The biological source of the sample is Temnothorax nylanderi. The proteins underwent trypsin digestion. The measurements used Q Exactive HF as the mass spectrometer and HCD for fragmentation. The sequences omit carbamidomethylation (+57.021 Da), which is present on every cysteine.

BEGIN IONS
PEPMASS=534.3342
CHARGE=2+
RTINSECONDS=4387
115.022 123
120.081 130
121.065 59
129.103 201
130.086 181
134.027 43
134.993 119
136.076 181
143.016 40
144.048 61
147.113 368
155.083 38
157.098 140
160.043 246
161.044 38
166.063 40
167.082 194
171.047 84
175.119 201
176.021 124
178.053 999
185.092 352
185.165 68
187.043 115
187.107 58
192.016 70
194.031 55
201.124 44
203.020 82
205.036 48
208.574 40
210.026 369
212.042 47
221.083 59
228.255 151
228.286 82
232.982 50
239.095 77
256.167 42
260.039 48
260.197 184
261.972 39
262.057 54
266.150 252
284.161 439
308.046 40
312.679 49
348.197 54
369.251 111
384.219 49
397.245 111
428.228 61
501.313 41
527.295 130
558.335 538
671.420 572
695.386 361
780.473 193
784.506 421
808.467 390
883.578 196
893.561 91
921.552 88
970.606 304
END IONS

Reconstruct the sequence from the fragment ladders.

The precursor's neutral mass is 1066.654 Da, given m/z 534.3342 and charge 2+.

Take water plus a proton (19.018) as the start and read the y series from the C-terminus:
y1 175.119: +156.101 = R
y 501.313: +326.194 = residues left unassigned
y 558.335: +57.022 = G
y 671.420: +113.085 = L/I
y 784.506: +113.086 = L/I
y 883.578: +99.072 = V
y 970.606: +87.028 = S
Last y -> MH+ (whole peptide): 97.06 = P

b series, N-terminal end first, starting from the mass of a proton (1.007):
b2 185.092: +184.085 = possibly P + S
b3 284.161: +99.069 = V
b4 397.245: +113.084 = L/I

Together the steps give PSVLLG<326.194>R, with each open stretch written as its mass. I and L are not distinguished.

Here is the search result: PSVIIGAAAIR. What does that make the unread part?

The gap of 326.194 is AAAI, calculated 326.195.
Its calculated mass is 1066.650 Da, and the precursor gives 1066.654.

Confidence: 99%
Peak identities: y1 (175.12), y5 (501.31), y6 (558.34), y7 (671.42), y8 (784.51), y9 (883.58), y10 (970.61), b2 (185.09), b3 (284.16), b4 (397.25), b2-H2O (167.08), b3-H2O (266.15), a2 (157.10), a3 (256.17), a4 (369.25)